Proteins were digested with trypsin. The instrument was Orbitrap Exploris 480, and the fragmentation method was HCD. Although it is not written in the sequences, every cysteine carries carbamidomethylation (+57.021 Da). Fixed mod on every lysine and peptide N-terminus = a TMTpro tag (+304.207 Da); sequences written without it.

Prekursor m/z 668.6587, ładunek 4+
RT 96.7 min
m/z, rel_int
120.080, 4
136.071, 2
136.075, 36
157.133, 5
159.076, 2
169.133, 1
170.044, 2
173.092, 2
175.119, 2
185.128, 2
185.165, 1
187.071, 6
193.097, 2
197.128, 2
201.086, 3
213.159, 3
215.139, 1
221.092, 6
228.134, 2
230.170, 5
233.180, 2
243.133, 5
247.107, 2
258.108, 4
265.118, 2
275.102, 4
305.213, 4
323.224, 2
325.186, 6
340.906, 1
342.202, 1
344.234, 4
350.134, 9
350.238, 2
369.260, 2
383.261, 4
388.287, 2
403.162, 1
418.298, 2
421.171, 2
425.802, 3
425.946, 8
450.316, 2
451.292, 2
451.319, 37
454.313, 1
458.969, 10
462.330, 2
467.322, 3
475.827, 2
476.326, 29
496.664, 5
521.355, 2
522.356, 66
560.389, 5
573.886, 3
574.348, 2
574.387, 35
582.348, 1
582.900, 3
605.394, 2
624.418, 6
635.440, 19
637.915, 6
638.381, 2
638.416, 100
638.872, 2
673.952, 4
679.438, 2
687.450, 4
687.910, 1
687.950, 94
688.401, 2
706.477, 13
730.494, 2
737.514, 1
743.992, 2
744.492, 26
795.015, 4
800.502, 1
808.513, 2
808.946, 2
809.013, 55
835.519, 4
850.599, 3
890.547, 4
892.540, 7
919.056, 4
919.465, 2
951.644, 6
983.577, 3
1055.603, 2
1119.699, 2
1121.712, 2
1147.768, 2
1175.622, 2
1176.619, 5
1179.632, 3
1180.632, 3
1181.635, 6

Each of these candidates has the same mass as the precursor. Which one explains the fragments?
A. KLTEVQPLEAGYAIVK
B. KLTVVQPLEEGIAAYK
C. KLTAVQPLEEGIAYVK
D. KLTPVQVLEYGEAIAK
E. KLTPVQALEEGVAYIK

D

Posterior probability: 99%
Ion assignments: 136.075 [imm(Y)]; 157.133 [int AI-CO]; 159.076 [int GE-CO]; 169.133 [int PV-CO]; 173.092 [int EA-CO]; 185.128 [int AI]; 185.165 [int VL-CO]; 187.071 [int GE]; 193.097 [int YG-CO]; 197.128 [int PV]; 201.086 [int EA]; 213.159 [int VL]; 215.139 [int LT]; 221.092 [int YG]; 228.134 [int VQ]; 243.133 [int LE]; 258.108 [int GEA]; 305.213 [intact tag]; 325.186 [int PVQ]; 342.202 [int VLE]; 350.134 [int EYG]; 369.260 [b1++]; 421.171 [int YGEA]; 425.802 [b2++]; 451.319 [y1]; 467.322 [b3-H2O++]; 476.326 [b3++]; 522.356 [y2]; 574.387 [b5++]; 635.440 [y3]; 638.416 [b6++]; 679.438 [b7-NH3++]; 687.950 [b7++]; 706.477 [y4]; 737.514 [b1]; 744.492 [b8++]; 800.502 [b9-NH3++]; 809.013 [b9++]; 835.519 [y5]; 850.599 [b2]; 890.547 [b10++]; 892.540 [y6]; 919.056 [b11++]; 951.644 [b3]; 983.577 [b12++]; 1055.603 [y7]; 1147.768 [b5]